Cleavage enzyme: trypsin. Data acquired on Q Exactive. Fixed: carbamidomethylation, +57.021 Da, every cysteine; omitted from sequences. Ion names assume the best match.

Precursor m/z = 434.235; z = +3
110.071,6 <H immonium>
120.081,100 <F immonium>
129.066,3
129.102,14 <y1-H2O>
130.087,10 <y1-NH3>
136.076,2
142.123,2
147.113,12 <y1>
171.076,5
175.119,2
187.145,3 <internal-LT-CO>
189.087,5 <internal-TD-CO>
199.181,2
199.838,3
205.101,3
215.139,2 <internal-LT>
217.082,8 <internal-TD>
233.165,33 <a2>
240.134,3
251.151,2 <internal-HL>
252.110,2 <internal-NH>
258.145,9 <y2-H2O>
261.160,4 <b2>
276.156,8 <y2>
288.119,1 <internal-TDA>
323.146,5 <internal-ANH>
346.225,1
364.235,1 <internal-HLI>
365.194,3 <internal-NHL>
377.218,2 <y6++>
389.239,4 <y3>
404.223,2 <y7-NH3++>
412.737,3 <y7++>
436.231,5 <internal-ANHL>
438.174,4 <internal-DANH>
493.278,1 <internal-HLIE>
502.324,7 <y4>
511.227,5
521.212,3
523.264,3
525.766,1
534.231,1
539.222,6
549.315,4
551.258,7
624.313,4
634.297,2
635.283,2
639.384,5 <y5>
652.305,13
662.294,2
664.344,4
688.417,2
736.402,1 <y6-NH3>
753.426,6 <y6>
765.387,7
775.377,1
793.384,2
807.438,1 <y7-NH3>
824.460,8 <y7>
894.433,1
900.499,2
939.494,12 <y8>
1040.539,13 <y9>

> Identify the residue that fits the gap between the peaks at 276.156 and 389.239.
The distance between the peaks is 113.083, which fits the residue mass of leucine or isoleucine (L/I), 113.084.

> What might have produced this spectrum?
FLTDANHLIEK, 0.99

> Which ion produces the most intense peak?
Peak m/z 120.081 -> F immonium: the immonium ion of phenylalanine.